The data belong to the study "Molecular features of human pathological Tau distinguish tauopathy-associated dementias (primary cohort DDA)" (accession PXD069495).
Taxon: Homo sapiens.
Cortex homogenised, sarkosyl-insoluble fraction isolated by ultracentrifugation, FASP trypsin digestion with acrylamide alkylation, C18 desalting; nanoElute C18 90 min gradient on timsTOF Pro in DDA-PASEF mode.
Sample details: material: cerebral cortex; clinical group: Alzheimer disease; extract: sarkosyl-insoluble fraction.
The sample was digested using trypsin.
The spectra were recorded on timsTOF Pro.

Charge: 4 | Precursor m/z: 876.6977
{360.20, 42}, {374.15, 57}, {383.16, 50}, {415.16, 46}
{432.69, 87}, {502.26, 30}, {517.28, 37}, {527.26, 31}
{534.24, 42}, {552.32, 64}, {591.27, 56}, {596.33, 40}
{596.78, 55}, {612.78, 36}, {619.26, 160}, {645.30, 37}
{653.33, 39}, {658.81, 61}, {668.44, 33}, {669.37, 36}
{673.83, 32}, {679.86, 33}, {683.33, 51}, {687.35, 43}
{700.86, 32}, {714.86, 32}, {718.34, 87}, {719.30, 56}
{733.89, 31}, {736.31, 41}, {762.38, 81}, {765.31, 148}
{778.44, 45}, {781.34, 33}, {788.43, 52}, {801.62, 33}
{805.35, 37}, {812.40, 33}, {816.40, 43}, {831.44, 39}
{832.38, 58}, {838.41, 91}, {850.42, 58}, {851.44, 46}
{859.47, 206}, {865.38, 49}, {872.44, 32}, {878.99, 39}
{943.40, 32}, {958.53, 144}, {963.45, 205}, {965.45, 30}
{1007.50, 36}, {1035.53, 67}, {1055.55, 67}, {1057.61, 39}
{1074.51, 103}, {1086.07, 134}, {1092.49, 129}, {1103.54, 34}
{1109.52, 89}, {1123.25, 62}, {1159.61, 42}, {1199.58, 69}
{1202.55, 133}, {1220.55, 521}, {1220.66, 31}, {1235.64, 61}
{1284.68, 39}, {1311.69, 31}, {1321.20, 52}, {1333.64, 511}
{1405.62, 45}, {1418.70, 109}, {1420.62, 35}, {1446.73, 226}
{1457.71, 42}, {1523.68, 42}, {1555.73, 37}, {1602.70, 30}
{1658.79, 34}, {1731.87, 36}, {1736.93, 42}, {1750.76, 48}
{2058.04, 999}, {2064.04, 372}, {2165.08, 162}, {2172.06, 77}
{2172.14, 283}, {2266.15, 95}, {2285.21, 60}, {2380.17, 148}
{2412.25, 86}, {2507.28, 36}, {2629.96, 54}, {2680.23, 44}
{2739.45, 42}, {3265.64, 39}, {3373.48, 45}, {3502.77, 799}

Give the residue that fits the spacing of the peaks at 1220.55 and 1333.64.
gap=113.09; residue=leucine or isoleucine (L/I); residue mass=113.08

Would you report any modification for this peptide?
Yes, report propionamide on C4.

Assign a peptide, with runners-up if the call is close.
HTTC[Propionamide]NHVVEQLLPTSAWGTHYVVPTLASQSR, 0.99

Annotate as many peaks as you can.
y19 = 2058.04 | b10 = 1220.55 | b11 = 1333.64 | b12 = 1446.73 | y8 = 859.47 | b8 = 963.45 | b6 = 765.31 | y9 = 958.53 | y20^2 = 1086.07 | b10-18 = 1202.55 | b9 = 1092.49 | b7^2 = 432.69 | y22 = 2412.25 | y28^3 = 1055.55 | b11-17^2 = 658.81 | b6-18^2 = 374.15 | b6^2 = 383.16 | y15^2 = 851.44 | b21^3 = 816.40 | y25 = 2739.45 | y10 = 1057.61 | y29 = 3265.64 | b15 = 1731.87 | b12-18^2 = 714.86 | precursor-17^4 = 872.44 | y24-18^2 = 1311.69 | y11 = 1220.66

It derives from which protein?
IgGFc-binding protein (FCGBP, Q9Y6R7), residues 232 to 262.

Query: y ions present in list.
y8, y9, y10, y11, y15, y19, y20, y22, y25, y28 and y29.

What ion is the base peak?
Assignment for m/z 2058.04: y19, i.e. the last 19 residues (PTSAWGTHYVVPTLASQSR), charge 1+.